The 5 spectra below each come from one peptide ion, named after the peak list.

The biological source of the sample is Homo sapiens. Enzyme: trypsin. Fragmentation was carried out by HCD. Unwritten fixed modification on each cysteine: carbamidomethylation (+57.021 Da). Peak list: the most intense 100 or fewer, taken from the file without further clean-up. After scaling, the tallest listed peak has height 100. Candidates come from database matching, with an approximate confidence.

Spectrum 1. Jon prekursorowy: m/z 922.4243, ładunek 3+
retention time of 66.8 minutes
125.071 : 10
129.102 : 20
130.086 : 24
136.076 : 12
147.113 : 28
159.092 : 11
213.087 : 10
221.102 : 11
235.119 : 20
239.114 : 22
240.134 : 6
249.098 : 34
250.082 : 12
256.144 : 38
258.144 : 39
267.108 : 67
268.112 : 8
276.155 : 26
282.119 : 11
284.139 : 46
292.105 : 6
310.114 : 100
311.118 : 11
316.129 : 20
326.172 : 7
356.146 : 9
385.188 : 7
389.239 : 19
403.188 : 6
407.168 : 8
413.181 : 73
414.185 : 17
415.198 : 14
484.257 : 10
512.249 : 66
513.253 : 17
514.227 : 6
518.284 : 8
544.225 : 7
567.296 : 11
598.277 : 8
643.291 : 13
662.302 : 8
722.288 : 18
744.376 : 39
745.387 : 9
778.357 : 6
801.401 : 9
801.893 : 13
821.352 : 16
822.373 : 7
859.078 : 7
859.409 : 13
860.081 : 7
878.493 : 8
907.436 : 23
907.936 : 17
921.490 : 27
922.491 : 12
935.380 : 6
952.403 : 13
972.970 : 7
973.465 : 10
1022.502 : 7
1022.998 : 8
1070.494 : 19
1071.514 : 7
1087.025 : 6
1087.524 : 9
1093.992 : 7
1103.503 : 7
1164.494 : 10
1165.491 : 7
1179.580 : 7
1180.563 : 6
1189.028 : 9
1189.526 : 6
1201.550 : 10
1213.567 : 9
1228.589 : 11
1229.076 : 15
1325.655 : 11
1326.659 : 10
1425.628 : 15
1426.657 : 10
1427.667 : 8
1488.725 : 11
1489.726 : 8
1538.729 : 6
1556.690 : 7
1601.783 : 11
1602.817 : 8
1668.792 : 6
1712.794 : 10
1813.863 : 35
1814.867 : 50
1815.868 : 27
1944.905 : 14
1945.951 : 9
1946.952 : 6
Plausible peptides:
1. (carb)-EHPWEVMPDLYFYRDPEEIEK, very high, 99%
Intensity explained: 60%
Order not fixed by the main ion series: E1-H2, P8-D9, F12-R14, P16-E17
Peak labels:
  310.11 b2
  413.18 PWE internal
  512.25 PWEV internal
  1814.87 y14 isotope
  258.14 y2-H2O
  744.38 y6
  1813.86 y14
  147.11 y1
  1815.87 y14 2nd isotope
  276.16 y2
  130.09 y1-NH3
  907.44 y14++
  129.10 y1-H2O
  389.24 y3
  722.29 b5
  513.25 PWEV internal isotope
  907.94 y14++ isotope
  414.19 PWE internal isotope
  821.35 b6
  415.20 WEV internal
  1944.91 y15
  643.29 PWEVM internal
  952.40 b7
  859.41 y7
  136.08 Y immonium
  311.12 b2 isotope
  282.12 a2
  159.09 W immonium
  1601.78 y12
  1325.66 y10
  1488.73 y11
  1228.59 y19++
  973.47 y15++ isotope
  1326.66 y10 isotope
  1164.49 b9
  1189.03 b18++
  1087.52 y17++ isotope
  801.40 y12++
  356.15 PEE internal
  518.28 y4
  598.28 PEEIE internal
  1023.00 y16++ isotope
  1489.73 y11 isotope
  407.17 b3
  326.17 PDL internal
  972.97 y15++
  1022.50 y16++
  1165.49 b9 isotope
  1087.03 y17++
  1189.53 b18++ isotope
  292.11 b2-H2O

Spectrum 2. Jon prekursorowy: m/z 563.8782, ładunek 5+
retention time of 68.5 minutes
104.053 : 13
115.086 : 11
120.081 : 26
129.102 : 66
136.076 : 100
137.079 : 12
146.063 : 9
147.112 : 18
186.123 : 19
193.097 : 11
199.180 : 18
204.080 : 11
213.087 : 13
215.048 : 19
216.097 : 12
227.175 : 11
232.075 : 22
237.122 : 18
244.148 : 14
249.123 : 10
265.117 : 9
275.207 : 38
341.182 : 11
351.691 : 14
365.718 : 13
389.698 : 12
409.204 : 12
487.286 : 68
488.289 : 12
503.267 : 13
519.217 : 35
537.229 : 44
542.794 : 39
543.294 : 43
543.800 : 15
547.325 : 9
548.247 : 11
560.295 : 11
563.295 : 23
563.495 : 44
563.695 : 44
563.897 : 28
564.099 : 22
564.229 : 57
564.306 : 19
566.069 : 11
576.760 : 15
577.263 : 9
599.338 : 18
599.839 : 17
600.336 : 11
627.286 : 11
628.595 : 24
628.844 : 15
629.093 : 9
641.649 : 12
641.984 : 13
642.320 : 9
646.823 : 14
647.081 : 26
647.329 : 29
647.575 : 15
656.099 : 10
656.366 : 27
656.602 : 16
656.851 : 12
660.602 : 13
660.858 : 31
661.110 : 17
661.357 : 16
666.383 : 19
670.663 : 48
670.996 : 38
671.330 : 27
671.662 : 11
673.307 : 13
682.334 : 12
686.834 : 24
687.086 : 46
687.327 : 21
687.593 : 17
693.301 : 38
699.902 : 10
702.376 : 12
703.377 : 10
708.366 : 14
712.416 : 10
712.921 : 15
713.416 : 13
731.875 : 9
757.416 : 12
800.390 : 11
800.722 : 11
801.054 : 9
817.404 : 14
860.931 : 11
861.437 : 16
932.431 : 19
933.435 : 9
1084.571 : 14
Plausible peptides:
1. ACGKFEISAIRDLTTGYDDSQPDKK, very high, 99%
Intensity explained: 40%
Protein match: Phosphopentomutase (PGM2, Q96G03)
Order not fixed by the main ion series: A1-C2, G3-K4, F5-E6, A9-T14, S20-Q21, P22-D23
Peak labels:
  136.08 Y immonium
  487.29 y4
  129.10 y1-H2O
  670.66 y18+++
  671.00 y18+++ isotope
  275.21 y2
  693.30 b6
  671.33 y18+++ 2nd isotope
  120.08 F immonium
  232.08 b2
  932.43 y8
  147.11 y1
  861.44 b16++ isotope
  576.76 y10++
  351.69 y6++
  244.15 y4++
  817.40 y7
  708.37 y19+++
  641.98 y17+++ isotope
  702.38 y6
  641.65 y17+++
  488.29 y4 isotope
  409.20 y7++
  137.08 Y immonium isotope
  341.18 PDK internal
  800.72 y21+++ isotope
  627.29 y11++
  671.66 y18+++ 3rd isotope
  860.93 b16++
  800.39 y21+++
  204.08 a2
  548.25 y9++
  703.38 y6 isotope
  801.05 y21+++ 2nd isotope
  933.44 y8 isotope
  642.32 y17+++ 2nd isotope
  577.26 y10++ isotope

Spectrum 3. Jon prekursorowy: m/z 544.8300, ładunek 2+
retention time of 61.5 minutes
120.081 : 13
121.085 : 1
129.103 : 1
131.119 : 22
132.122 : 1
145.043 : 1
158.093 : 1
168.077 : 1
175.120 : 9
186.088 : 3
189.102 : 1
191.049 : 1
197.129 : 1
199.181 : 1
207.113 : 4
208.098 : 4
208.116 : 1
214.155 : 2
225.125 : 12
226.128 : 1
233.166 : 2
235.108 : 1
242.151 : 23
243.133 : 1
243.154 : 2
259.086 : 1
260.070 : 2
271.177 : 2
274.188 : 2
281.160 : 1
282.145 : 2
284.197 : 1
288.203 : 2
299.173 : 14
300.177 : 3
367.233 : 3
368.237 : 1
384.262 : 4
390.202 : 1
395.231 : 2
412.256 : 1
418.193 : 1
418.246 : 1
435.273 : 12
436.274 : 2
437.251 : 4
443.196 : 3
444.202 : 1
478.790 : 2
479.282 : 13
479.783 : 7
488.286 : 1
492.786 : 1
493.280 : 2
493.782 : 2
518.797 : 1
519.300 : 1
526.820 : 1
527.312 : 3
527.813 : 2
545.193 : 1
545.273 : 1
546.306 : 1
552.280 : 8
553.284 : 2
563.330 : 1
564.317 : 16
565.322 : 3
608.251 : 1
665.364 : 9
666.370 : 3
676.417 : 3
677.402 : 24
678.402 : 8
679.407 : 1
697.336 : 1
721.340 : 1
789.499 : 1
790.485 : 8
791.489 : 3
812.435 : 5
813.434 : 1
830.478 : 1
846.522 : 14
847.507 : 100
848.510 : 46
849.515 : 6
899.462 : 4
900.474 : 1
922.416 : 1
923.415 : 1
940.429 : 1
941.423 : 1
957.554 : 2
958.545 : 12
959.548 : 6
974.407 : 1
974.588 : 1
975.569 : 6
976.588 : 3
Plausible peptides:
1. LQGLLQ(deam)FLR, very high, 99%
Intensity explained: 70%
Protein match: Probable methyltransferase-like protein 25 (METTL25, Q8N6Q8)
Order not fixed by the main ion series: none
Peak labels:
  847.51 y7
  848.51 y7 isotope
  677.40 y5
  242.15 b2
  564.32 y4
  299.17 b3
  120.08 F immonium
  958.55 y8-NH3
  225.13 b2-NH3
  435.27 y3
  175.12 y1
  678.40 y5 isotope
  790.49 y6
  959.55 y8-NH3 isotope
  975.57 y8
  849.52 y7 2nd isotope
  384.26 a4
  565.32 y4 isotope
  300.18 b3 isotope
  791.49 y6 isotope
  186.09 QG internal
  395.23 b4-NH3
  436.27 y3 isotope
  243.15 b2 isotope
  288.20 y2
  282.15 b3-NH3
  214.16 a2
  271.18 a3
  284.20 GLL internal
  412.26 b4
  158.09 y1-NH3
  830.48 y7-NH3
  546.31 y4-H2O
  488.29 y8++
  243.13 LQ(deam) internal
  226.13 b2-NH3 isotope
  418.25 y3-NH3
  121.09 F immonium isotope
  390.20 LQ(deam)F internal
  679.41 y5 2nd isotope
  281.16 b3-H2O

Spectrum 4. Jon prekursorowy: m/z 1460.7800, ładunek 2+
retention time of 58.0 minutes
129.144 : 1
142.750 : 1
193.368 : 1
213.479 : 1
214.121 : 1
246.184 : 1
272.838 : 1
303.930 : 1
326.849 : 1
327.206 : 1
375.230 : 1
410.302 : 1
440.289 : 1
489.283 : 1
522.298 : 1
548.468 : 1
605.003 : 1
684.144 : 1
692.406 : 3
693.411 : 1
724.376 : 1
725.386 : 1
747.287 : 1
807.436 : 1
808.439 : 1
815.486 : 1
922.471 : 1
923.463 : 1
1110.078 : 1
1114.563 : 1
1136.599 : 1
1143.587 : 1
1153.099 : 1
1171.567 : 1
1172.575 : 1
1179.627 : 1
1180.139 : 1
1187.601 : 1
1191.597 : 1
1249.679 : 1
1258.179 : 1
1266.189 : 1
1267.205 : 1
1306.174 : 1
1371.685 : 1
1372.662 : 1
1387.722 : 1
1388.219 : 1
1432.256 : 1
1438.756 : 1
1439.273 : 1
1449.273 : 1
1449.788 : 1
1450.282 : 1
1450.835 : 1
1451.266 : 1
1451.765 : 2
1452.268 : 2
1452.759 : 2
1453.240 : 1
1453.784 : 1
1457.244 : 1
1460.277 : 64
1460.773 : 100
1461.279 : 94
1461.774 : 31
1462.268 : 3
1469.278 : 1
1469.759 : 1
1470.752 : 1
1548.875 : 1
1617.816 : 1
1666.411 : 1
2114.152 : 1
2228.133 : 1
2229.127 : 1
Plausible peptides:
1. HVLIFDLGGGTFDVSILTIDDGIFEVK, high, 90%
Intensity explained: 4%
Protein match: Heat shock 70 kDa protein 1-like (HSPA1L, P34931)
Order not fixed by the main ion series: H1-D13, V14-I16, T18-I19
Peak labels:
  692.41 y6
  807.44 y7
  693.41 y6 isotope
  2229.13 b21
  922.47 y8
  1453.78 b14-H2O
  1388.22 b26++ isotope
  2114.15 b20
  522.30 y4
  808.44 y7 isotope
  246.18 y2
  1249.68 y11
  1548.88 y14
  1136.60 y10
  375.23 y3
  1143.59 b22++
  1387.72 b26++

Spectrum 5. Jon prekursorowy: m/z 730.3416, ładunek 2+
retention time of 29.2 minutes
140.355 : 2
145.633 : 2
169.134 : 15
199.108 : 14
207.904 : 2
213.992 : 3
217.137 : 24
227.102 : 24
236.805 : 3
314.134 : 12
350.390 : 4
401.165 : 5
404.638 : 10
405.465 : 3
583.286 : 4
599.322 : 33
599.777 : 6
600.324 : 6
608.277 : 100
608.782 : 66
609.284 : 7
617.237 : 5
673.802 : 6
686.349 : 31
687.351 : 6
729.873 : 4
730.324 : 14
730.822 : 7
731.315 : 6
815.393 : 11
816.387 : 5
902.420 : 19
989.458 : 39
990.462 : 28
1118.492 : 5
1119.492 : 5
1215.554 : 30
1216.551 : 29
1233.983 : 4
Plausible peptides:
1. IMPESSESPPTER, very high, 99%
Intensity explained: 84%
Order not fixed by the main ion series: P9-R13
Peak labels:
  608.28 y11++
  608.78 y11++ isotope
  989.46 y9
  599.32 y5
  686.35 y6
  1215.55 y11
  1216.55 y11 isotope
  990.46 y9 isotope
  217.14 a2
  227.10 PE internal
  902.42 y8
  199.11 PT internal
  314.13 PES internal
  815.39 y7
  609.28 y11++ 2nd isotope
  687.35 y6 isotope
  600.32 y5 isotope
  673.80 y12++
  1118.49 y10
  1119.49 y10 isotope
  401.17 PESS internal